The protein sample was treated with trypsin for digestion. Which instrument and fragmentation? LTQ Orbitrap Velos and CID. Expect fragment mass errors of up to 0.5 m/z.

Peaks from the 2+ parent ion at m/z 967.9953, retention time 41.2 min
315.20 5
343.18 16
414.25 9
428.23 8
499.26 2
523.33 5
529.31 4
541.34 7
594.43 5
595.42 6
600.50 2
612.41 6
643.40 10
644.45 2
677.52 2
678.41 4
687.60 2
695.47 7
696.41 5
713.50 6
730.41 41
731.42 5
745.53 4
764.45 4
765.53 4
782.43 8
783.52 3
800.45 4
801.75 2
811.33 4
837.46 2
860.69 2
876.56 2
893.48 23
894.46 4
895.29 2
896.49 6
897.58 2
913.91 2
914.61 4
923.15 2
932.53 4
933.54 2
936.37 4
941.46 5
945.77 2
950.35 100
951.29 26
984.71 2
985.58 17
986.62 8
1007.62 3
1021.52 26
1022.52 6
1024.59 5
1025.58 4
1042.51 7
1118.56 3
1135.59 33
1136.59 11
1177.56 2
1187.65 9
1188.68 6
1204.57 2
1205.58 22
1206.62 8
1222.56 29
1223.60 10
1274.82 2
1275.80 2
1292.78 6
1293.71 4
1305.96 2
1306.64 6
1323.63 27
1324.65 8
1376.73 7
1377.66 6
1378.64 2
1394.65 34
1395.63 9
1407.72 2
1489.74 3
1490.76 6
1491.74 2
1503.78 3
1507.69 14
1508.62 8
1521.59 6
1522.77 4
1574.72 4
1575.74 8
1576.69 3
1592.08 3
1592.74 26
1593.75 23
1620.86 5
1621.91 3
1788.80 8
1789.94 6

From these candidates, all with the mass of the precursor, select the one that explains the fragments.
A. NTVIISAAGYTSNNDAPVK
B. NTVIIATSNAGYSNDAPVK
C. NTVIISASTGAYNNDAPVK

B; NTVIIATSNAGYSNDAPVK.

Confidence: 99%
Explained peaks: y3 = 343.18 | y4 = 414.25 | y5 = 529.31 | y6 = 643.40 | y7 = 730.41 | y8 = 893.48 | y9 = 950.35 | y10 = 1021.52 | y11 = 1135.59 | y12 = 1222.56 | y13 = 1323.63 | y14 = 1394.65 | y15 = 1507.69 | y16 = 1620.86 | b3 = 315.20 | b4 = 428.23 | b5 = 541.34 | b6 = 612.41 | b7 = 713.50 | b8 = 800.45 | b9 = 914.61 | b10 = 985.58 | b11 = 1042.51 | b12 = 1205.58 | b13 = 1292.78 | b15 = 1521.59 | b16 = 1592.74 | b18 = 1788.80 | y9-H2O = 932.53 | y11-NH3 = 1118.56 | y12-H2O = 1204.57 | y13-NH3 = 1306.64 | y14-H2O = 1376.73 | y15-H2O = 1489.74 | y15-NH3 = 1490.76 | b5-H2O = 523.33 | b6-H2O = 594.43 | b6-NH3 = 595.42 | b7-H2O = 695.47 | b8-H2O = 782.43 | b9-H2O = 896.49 | b11-H2O = 1024.59 | b12-H2O = 1187.65 | b15-H2O = 1503.78 | b16-H2O = 1574.72 | b16-NH3 = 1575.74 | y6 iso1 = 644.45 | y7 iso1 = 731.42 | y8 iso1 = 894.46 | y9-H2O iso1 = 933.54 | y9 iso1 = 951.29 | b10 iso1 = 986.62 | y10 iso1 = 1022.52 | y11 iso1 = 1136.59 | b12 iso1 = 1206.62 | y12 iso1 = 1223.60 | b13 iso1 = 1293.71 | y13 iso1 = 1324.65 | y14 iso1 = 1395.63 | y15-NH3 iso1 = 1491.74 | y15 iso1 = 1508.62 | b15 iso1 = 1522.77 | b16-NH3 iso1 = 1576.69 | b16 iso1 = 1593.75 | y16 iso1 = 1621.91 | b18 iso1 = 1789.94